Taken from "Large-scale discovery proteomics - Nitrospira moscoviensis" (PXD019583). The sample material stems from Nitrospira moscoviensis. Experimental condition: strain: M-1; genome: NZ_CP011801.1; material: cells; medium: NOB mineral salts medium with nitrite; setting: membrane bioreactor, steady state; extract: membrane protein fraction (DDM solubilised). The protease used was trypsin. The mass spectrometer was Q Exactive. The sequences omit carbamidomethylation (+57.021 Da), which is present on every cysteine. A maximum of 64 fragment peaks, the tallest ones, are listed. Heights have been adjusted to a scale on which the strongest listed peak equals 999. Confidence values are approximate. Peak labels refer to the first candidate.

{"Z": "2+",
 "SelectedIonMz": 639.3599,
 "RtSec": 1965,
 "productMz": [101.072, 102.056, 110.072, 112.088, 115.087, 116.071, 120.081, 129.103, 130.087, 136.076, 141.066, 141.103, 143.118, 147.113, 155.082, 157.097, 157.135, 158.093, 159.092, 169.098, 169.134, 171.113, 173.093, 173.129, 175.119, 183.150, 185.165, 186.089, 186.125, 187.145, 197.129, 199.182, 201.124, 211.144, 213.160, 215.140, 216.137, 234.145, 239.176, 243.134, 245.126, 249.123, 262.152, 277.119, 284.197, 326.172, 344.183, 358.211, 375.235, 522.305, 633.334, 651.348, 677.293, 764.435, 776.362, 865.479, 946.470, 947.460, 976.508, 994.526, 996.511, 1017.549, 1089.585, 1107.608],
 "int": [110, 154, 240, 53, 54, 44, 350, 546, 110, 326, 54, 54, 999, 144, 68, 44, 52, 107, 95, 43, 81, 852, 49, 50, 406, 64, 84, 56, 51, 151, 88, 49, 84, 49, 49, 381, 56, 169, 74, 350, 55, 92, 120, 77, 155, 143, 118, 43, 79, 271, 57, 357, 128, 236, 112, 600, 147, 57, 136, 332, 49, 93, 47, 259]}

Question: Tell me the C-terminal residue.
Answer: R (arginine).

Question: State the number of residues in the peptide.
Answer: 11 residues long.

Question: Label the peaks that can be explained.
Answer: 102.056 imm(E), 112.088 imm(R-NH3), 120.081 imm(F), 143.118 a2, 158.093 y1-NH3, 171.113 b2, 173.129 internal-LS-CO, 175.119 y1, 185.165 internal-VL-CO, 187.145 internal-TI-CO, 197.129 internal-TI-H2O, 201.124 internal-LS, 213.160 internal-VL, 215.140 internal-TI, 243.134 internal-LE, 245.126 y2-NH3, 249.123 internal-EF-CO, 262.152 y2, 277.119 internal-EF, 284.197 b3, 326.172 internal-LET-H2O, 344.183 internal-LET, 358.211 y3-NH3, 375.235 y3, 522.305 y4, 633.334 y5-H2O, 651.348 y5, 764.435 y6, 865.479 y7, 976.508 y8-H2O, 994.526 y8, 1107.608 y9

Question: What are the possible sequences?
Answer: AVLETIEFLSR
Confidence: 99%
Alternatives: none close